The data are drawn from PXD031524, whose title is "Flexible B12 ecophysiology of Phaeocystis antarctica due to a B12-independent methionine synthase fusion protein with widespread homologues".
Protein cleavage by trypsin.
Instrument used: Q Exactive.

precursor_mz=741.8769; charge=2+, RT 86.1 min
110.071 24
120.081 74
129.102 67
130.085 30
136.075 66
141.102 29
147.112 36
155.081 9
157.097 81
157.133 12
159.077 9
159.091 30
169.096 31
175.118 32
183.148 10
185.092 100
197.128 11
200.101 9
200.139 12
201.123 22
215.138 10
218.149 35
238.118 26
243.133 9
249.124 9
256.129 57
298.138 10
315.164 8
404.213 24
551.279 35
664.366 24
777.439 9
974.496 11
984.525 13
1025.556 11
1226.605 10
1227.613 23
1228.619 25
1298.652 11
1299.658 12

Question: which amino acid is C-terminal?
Lysine (K)

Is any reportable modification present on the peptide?
No reportable modification.

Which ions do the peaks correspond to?
147.11 (y1 +K), 218.15 (y2 +A), 404.21 (y4 +GE), 551.28 (y5 +F), 664.37 (y6 +I), 777.44 (y7 +I), 1025.56 (y9 +TF), 1227.61 (y11 +SD), 1298.65 (y12 +A), 185.09 (b2 +SP), 256.13 (b3 +A), 129.10 (y1-H2O), 130.09 (y1-NH3), 200.14 (y2-H2O), 201.12 (y2-NH3), 238.12 (b3-H2O), 157.10 (a2), 141.10 (int(PA-CO)), 159.08 (int(AS)), 169.10 (int(PA)), 249.12 (int(TF)), 120.08 (immonium F), 1228.62 (y11+i), 1299.66 (y12+i)

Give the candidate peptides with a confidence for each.
SPASDTFIIFGEAK
Certainty: 99%
Competing matches: none in contention

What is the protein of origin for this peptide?
NAC-A/B domain-containing protein (PANT1444_LOCUS22103, A0A7S0I6J4), residues 89 to 102.